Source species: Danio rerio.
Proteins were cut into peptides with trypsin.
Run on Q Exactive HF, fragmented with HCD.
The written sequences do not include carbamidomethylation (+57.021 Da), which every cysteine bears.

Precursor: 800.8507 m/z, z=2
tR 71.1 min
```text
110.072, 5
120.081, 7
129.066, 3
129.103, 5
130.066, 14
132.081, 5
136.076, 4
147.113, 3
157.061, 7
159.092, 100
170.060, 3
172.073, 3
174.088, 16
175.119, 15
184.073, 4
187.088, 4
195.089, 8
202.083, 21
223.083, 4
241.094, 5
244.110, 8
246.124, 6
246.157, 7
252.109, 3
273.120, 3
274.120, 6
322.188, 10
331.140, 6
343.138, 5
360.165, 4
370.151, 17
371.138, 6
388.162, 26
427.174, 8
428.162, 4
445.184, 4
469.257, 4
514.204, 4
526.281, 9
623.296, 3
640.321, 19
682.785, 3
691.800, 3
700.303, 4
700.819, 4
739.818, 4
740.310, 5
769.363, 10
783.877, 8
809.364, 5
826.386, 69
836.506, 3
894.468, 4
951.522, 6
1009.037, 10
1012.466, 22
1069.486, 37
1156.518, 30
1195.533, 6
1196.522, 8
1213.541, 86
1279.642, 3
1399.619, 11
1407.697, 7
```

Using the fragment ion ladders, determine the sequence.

Charge 2+ and m/z 800.8507 put the neutral mass of the precursor at 1599.687 Da.

y series, reading in from the C-terminus, initial value water plus a proton (19.018):
y1 175.119: +156.101 = R
y2 322.188: +147.069 = F
y3 469.257: +147.069 = F
y4 526.281: +57.024 = G
y5 640.321: +114.040 = N
y6 769.363: +129.042 = E
y7 826.386: +57.023 = G
y8 1012.466: +186.080 = W
y9 1069.486: +57.020 = G
y10 1156.518: +87.032 = S
y11 1213.541: +57.023 = G
y12 1399.619: +186.078 = W
End of the y ladder to MH+: 201.08 = a gap (could be N + S, in either order)

b series (read from the N-terminus; start 1.007, a proton):
b2 202.083: +201.076 = a gap (could be N + S, in either order)
b3 388.162: +186.079 = W
b4 445.184: +57.022 = G

The steps fix <201.076>WGSGWGENGFFR, where a mass stands for residues that they leave open.

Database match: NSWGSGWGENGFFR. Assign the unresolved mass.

The gap of 201.076 is NS, calculated 201.075.
The whole peptide comes to 1599.685 Da, against 1599.687 measured.

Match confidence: 99%
Annotated peaks:
  159.092 imm(W)
  1213.541 y(11)
  826.386 y(7)
  1069.486 y(9)
  1156.518 y(10)
  388.162 b(3)
  1012.466 y(8)
  202.083 b(2)
  640.321 y(5)
  370.151 b(3)-18
  174.088 a(2)
  175.119 y(1)
  1399.619 y(12)
  322.188 y(2)
  769.363 y(6)
  526.281 y(4)
  427.174 b(4)-18
  244.110 int. WG
  1196.522 y(11)-17
  120.081 imm(F)
  274.120 int. SW
  1195.533 y(11)-18
  246.124 int. SW-28
  371.138 b(3)-17
  331.140 int. SWG
  809.364 y(7)-17
  445.184 b(4)
  469.257 y(3)
  514.204 b(5)-18
  184.073 b(2)-18
  428.162 b(4)-17
  360.165 a(3)
  691.800 y(12)-17(2+)
  172.073 int. NG
  623.296 y(5)-17